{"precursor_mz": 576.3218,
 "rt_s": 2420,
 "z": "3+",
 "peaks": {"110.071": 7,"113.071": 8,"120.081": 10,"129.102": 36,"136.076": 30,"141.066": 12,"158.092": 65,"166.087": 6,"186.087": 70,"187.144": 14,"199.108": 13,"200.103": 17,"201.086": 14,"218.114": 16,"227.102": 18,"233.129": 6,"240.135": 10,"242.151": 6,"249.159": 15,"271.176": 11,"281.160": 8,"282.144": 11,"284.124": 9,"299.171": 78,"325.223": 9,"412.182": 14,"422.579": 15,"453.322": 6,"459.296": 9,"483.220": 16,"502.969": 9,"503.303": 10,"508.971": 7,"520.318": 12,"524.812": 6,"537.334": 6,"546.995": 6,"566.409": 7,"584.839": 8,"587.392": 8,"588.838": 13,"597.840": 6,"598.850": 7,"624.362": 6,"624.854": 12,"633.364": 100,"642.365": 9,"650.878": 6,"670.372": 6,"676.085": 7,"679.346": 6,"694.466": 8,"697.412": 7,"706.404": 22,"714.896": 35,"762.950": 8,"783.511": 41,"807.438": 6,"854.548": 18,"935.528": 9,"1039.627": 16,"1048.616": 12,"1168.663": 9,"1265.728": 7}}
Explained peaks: imm(Y) = 136.076, a2 = 158.092, b2 = 186.087, int PE-CO = 199.108, y2-H2O = 200.103, y2-NH3 = 201.086, y2 = 218.114, int PE = 227.102, int IQ = 242.151, a3 = 271.176, b3-H2O = 281.160, b3-NH3 = 282.144, int PEG = 284.124, b3 = 299.171, int PVK = 325.223, int PEGQ = 412.182, int PVKK = 453.322, y4 = 459.296, int PEGQA = 483.220, y10++ = 520.318, y11++ = 584.839, y5 = 587.392, y12-H2O++ = 624.362, y12-NH3++ = 624.854, y12++ = 633.364, int PVKKIQ = 694.466, y13++ = 714.896, y7 = 783.511, y8 = 854.548, y10 = 1039.627, y11 = 1168.663, y12 = 1265.728
Shortlist:
* NALYPEGQAPVKKIQA	0.99
Mods: none | Calculated monoisotopic mass: 1725.9414 Da | Precursor mass error: +1.3 ppm | Bonds covered: 10 of 15 | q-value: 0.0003 | Source protein: Transgelin-2 (TAGLN2, P37802) | Protein positions: 67-82 | Organism: Homo sapiens | Residues the ladder does not order: N1-A2, G7-Q8, P10-V11, K13-I14, Q15-A16

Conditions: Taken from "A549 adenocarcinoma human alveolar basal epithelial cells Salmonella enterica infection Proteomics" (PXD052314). Species in the dataset: Escherichia coli and Homo sapiens. Recorded for this sample: strain: A549; material: cells. The peptides were analyzed without enzymatic digestion. MS instrument: Orbitrap Exploris 480 | fragmentation: HCD.